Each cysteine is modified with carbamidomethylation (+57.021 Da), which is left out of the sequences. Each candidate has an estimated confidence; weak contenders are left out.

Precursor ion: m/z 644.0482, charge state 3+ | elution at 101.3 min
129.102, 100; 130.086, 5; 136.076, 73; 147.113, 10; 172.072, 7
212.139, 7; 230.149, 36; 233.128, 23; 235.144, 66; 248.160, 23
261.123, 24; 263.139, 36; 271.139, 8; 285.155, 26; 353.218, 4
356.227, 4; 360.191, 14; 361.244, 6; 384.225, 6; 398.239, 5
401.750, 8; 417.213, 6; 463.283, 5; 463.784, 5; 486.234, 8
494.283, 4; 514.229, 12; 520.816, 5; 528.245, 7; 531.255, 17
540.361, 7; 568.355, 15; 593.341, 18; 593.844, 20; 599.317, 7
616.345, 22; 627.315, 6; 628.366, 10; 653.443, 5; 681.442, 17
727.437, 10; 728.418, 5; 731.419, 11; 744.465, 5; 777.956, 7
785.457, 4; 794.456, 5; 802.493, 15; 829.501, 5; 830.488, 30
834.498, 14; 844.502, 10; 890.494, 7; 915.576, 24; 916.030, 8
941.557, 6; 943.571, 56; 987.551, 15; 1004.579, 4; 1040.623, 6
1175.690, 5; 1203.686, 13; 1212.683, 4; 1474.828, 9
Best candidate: VYLAARGVLPYVGN(-17.03)LITK - 0.35
Observed mass: 1929.123 Da
Matched peaks:
ion	m/z
y1-18	129.102
imm Y	136.076
a2	235.144
b9	943.571
y2-18	230.149
b2	263.139
b8	830.488
PY internal	261.123
a9	915.576
y2	248.160
PY-28 internal	233.128
b11-18(2+) M+1	593.844
b11-18(2+)	593.341
a8	802.493
y9	987.551
y16(2+)	834.498
PYV internal	360.191
b11	1203.686
PYVGN(-17.03) internal	514.229
b7	731.419
y6	628.366
y1	147.113
y7	727.437
y17(2+)	916.030
y8	890.494
y15(2+)	777.956
PYVGN(-17.03)L internal	627.315
PYVG internal	417.213
b10	1040.623
y3	361.244
b9-18(2+) M+1	463.784
b9-18(2+)	463.283
b10(2+)	520.816
y1-17	130.086
a11	1175.690
y9(2+)	494.283

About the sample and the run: Digestion enzyme: trypsin. MS/MS on Orbitrap Exploris 480, fragmentation by HCD.